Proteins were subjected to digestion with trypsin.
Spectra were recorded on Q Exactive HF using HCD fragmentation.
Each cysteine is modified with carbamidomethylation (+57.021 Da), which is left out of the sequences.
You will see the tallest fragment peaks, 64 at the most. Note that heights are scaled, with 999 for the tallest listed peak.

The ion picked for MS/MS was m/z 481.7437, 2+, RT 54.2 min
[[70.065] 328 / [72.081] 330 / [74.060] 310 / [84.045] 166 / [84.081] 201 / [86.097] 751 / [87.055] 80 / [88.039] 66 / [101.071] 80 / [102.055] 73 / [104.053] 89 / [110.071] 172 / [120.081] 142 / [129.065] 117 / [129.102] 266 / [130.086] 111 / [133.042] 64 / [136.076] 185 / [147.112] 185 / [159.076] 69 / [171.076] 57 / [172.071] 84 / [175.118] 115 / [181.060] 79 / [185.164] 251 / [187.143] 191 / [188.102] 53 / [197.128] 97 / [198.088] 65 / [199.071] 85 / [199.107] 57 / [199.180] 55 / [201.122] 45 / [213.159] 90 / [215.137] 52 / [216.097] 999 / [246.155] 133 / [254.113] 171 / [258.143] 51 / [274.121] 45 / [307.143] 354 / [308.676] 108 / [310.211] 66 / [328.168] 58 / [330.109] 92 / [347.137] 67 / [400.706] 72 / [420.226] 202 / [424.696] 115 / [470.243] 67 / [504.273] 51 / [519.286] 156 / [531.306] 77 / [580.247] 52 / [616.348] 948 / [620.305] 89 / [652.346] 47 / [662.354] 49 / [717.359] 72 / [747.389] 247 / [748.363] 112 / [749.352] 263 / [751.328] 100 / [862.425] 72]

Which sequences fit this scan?
TNMPVICK (prob. 99%)

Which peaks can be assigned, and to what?
147.11 y1 +K
307.14 y2 +C
420.23 y3 +I
616.35 y5 +PV
308.68 y5²⁺
747.39 y6 +M
216.10 b2 +TN
347.14 b3 +M
129.10 y1-H2O
130.09 y1-NH3
198.09 b2-H2O
199.07 b2-NH3
330.11 b3-NH3
74.06 a1
188.10 a2
185.16 int VI-CO
197.13 int PV
213.16 int VI
274.12 int IC
310.21 int PVI
328.17 int MPV
470.24 int PVIC
70.07 immonium P
72.08 immonium V
84.08 immonium K-NH3
86.10 immonium L/I
87.06 immonium N
104.05 immonium M
133.04 immonium C(cam)

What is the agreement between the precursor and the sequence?
Compared with the calculated m/z (481.7435), the error amounts to +0.4 ppm.

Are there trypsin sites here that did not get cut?
Zero missed sites.

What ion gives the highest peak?
The signal at m/z 216.097 is annotated b2: the first 2 residues (TN), charge 1+.

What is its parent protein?
Aminotransferase (D7032_10940, A0A7T8EC89, Shewanella algae), residues 384 to 391 (not unique: other genes encoding it, 4).